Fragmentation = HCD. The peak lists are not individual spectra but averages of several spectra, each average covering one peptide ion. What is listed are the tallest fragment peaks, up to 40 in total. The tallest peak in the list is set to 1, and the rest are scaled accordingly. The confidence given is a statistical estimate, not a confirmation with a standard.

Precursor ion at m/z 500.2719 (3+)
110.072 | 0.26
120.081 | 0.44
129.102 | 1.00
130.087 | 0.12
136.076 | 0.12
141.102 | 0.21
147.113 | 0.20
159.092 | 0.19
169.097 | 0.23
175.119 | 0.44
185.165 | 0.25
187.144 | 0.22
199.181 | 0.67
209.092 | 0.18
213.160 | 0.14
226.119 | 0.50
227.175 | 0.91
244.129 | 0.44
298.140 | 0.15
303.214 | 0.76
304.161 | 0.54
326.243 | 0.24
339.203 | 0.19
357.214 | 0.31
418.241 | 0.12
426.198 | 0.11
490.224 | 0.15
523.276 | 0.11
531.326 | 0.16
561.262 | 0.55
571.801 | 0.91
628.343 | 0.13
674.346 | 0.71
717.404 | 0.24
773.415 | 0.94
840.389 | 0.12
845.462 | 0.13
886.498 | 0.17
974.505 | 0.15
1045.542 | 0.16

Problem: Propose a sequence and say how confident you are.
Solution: DKIPAEQWLDKR (confidence 0.99)

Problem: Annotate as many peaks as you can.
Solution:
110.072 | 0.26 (?)
120.081 | 0.44 (?)
129.102 | 1.00 (?)
130.087 | 0.12 (?)
136.076 | 0.12 (?)
141.102 | 0.21 (?)
147.113 | 0.20 (?)
159.092 | 0.19 (immonium W)
169.097 | 0.23 (?)
175.119 | 0.44 (y1)
185.165 | 0.25 (?)
187.144 | 0.22 (?)
199.181 | 0.67 (?)
209.092 | 0.18 (?)
213.160 | 0.14 (?)
226.119 | 0.50 (b2-H2O)
227.175 | 0.91 (?)
244.129 | 0.44 (b2)
298.140 | 0.15 (internal PAE)
303.214 | 0.76 (y2)
304.161 | 0.54 (?)
326.243 | 0.24 (?)
339.203 | 0.19 (b3-H2O)
357.214 | 0.31 (b3)
418.241 | 0.12 (y3)
426.198 | 0.11 (internal PAEQ)
490.224 | 0.15 (?)
523.276 | 0.11 (y8²⁺)
531.326 | 0.16 (y4)
561.262 | 0.55 (?)
571.801 | 0.91 (y9²⁺)
628.343 | 0.13 (y10²⁺)
674.346 | 0.71 (?)
717.404 | 0.24 (y5)
773.415 | 0.94 (?)
840.389 | 0.12 (?)
845.462 | 0.13 (y6)
886.498 | 0.17 (?)
974.505 | 0.15 (y7)
1045.542 | 0.16 (y8)

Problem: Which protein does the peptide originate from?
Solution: Protein/nucleic acid deglycase 3 (yajL, Q46948), residues 132 to 143.

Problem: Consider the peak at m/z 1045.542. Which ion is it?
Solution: Peak m/z 1045.542 -> y8: the last 8 residues (AEQWLDKR), charge 1+.

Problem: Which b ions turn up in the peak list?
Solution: b2 and b3.

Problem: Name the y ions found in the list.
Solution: y1, y2, y3, y4, y5, y6, y7, y8, y9 and y10.